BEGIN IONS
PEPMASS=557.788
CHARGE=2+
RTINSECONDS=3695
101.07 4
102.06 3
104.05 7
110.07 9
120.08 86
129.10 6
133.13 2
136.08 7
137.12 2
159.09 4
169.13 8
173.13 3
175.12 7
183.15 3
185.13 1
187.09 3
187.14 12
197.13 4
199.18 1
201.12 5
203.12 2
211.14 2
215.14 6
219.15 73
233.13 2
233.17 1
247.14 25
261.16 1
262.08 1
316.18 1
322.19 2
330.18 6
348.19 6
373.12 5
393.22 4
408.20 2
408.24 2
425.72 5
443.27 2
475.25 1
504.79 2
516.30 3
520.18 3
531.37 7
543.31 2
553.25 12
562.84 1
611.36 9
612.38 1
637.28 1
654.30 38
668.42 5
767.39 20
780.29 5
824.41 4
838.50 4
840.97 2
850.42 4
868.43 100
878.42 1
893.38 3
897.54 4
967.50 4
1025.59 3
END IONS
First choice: FVTLTC[Carbamidomethyl]AFR
Match confidence: near certain
Not ruled out: n/a
Mods: carbamidomethylation on C6; Calculated monoisotopic mass: 1113.5641 Da; Share of listed intensity explained: 76%; From protein: Beta-arrestin-2 (ARRB2, P32121); Position in protein: 55-63; Species: Homo sapiens; Precursor neutral mass: 1113.561 Da
Fragment ions:
175.12  y1
322.19  y2
393.22  y3
553.25  y4
654.30  y5
767.39  y6
868.43  y7
967.50  y8
247.14  b2
348.19  b3
637.28  y5-NH3
850.42  y7-H2O
425.72  y7-H2O^2
475.25  y8-H2O^2
330.18  b3-H2O
443.27  b4-H2O
219.15  a2
173.13  internal VT-CO
187.14  internal TL-CO
197.13  internal TL-H2O
201.12  internal VT
215.14  internal TL
262.08  internal TC[Carbamidomethyl]
316.18  internal TLT
120.08  imm. F

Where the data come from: The sample is from Homo sapiens. Sample details: extract: whole proteome; method: triplex SILAC (light/medium/heavy), basic reversed-phase fractionation, Q Exactive; silac mix: light DMSO, medium lenalidomide 1 uM, heavy lenalidomide 10 uM; fraction: 03. Peptides were fragmented with HCD.